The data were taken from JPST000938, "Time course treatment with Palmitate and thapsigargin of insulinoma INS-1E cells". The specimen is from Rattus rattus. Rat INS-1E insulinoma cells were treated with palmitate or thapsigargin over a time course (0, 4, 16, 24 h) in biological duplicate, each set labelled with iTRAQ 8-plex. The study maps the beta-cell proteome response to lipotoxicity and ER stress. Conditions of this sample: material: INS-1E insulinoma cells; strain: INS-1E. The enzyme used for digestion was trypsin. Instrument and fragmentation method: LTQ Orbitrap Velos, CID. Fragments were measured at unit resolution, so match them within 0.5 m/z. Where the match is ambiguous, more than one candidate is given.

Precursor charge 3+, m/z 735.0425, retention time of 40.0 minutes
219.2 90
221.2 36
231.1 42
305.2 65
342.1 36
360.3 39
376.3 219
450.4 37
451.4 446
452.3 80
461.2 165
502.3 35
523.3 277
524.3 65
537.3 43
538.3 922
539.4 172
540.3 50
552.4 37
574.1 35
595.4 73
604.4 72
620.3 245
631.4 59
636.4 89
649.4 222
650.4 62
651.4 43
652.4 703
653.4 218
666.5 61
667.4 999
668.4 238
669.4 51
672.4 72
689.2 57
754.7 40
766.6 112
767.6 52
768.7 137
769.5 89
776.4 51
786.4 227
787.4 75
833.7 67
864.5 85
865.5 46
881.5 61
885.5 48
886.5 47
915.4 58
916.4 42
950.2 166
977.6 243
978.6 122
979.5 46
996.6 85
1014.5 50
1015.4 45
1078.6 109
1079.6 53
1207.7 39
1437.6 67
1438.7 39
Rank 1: (itraq8)-AFEPDLTEDDVESK(itraq8) (prob. 99%)
Modifications: an iTRAQ 8-plex tag on the N-terminus and an iTRAQ 8-plex tag on K14
Formula: C82[13C]14H151N21[15N]2O35
Calculated mass: 2202.1153 Da
Measured neutral mass: 2202.106 Da
Order not shown by the fragments: P4-D5
Assignments:
219.2 90 none
221.2 36 none
231.1 42 none
305.2 65 none
342.1 36 none
360.3 39 none
376.3 219 b(1)
450.4 37 none
451.4 446 y(1)
452.3 80 y(1) iso1
461.2 165 none
502.3 35 none
523.3 277 b(2)
524.3 65 b(2) iso1
537.3 43 none
538.3 922 y(2)
539.4 172 y(2) iso1
540.3 50 none
552.4 37 none
574.1 35 none
595.4 73 b(8)-18^2
604.4 72 b(8)^2
620.3 245 none
631.4 59 none
636.4 89 none
649.4 222 y(3)-18
650.4 62 none
651.4 43 none
652.4 703 b(3)
653.4 218 b(3) iso1
666.5 61 none
667.4 999 y(3)
668.4 238 y(3) iso1
669.4 51 none
672.4 72 none
689.2 57 none
754.7 40 none
766.6 112 y(4)
767.6 52 y(4) iso1
768.7 137 b(11)^2
769.5 89 none
776.4 51 y(11)^2
786.4 227 none
787.4 75 none
833.7 67 b(12)^2
864.5 85 b(5)
865.5 46 b(5) iso1
881.5 61 y(5)
885.5 48 none
886.5 47 none
915.4 58 none
916.4 42 none
950.2 166 none
977.6 243 b(6)
978.6 122 none
979.5 46 none
996.6 85 y(6)
1014.5 50 none
1015.4 45 none
1078.6 109 b(7)
1079.6 53 b(7) iso1
1207.7 39 b(8)
1437.6 67 b(10)
1438.7 39 b(10) iso1